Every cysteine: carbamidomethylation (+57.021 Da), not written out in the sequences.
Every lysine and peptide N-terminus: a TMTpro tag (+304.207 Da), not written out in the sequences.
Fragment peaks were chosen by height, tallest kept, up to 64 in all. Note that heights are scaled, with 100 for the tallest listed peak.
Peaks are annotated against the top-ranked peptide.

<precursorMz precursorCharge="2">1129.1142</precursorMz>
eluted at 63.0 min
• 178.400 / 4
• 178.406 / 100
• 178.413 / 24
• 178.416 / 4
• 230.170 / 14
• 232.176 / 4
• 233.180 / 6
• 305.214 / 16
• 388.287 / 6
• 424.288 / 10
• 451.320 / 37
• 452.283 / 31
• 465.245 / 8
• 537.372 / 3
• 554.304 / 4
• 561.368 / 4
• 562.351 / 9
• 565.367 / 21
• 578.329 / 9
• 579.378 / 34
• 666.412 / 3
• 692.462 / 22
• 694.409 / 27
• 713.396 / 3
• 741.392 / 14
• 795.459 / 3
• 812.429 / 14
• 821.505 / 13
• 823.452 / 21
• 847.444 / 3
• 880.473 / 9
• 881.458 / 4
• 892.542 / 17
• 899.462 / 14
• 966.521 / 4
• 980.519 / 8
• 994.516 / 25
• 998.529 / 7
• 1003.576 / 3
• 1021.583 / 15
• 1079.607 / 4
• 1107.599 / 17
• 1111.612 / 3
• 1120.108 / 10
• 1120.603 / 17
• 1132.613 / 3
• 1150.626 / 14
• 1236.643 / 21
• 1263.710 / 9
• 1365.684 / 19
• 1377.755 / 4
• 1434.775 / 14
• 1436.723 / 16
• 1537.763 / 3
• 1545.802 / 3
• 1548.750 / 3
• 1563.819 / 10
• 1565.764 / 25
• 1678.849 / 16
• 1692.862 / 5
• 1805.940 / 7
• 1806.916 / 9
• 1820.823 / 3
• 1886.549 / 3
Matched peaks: 451.32: y1 +K, 579.38: y2 +Q, 692.46: y3 +I, 821.51: y4 +E, 892.54: y5 +A, 1021.58: y6 +E, 1150.63: y7 +E, 1263.71: y8 +L, 1377.76: y9 +N, 1434.78: y10 +G, 1563.82: y11 +E, 1692.86: y12 +E, 1805.94: y13 +L, 452.28: b1 +F, 565.37: b2 +L, 694.41: b3 +E, 823.45: b4 +E, 880.47: b5 +G, 994.52: b6 +N, 1107.60: b7 +L, 1236.64: b8 +E, 1365.68: b9 +E, 1436.72: b10 +A, 1565.76: b11 +E, 1678.85: b12 +I, 1806.92: b13 +Q, 561.37: y2-H2O, 562.35: y2-NH3, 1003.58: y6-H2O, 1132.61: y7-H2O, 1545.80: y11-H2O, 1548.75: b11-NH3, 424.29: a1, 537.37: a2, 666.41: a3, 795.46: a4, 966.52: a6, 1079.61: a7, 1537.76: a11, 1120.11: precursor-H2O++, 1120.60: precursor-NH3++, 305.21: whole tag
Assignment: FLEEGNLEEAEIQK - firm
Mods: only the fixed ones
Theoretical neutral mass: 2256.2135 Da
Backbone bonds with an ion: 13 of 13
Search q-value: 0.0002
Species: Homo sapiens
Order taken from the database: none

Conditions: This sample is of Homo sapiens origin. Experimental condition: strain: HCT116; material: cell lysate; extract: soluble fraction after 48-58 °C heat gradient; multiplexed treatments: water control, O-acetyl-ADP-ribose, ADP-ribose, nicotinamide, NAD, AMP (1 mM each). Proteolytic enzyme: trypsin. Measured on Orbitrap Fusion Lumos (HCD).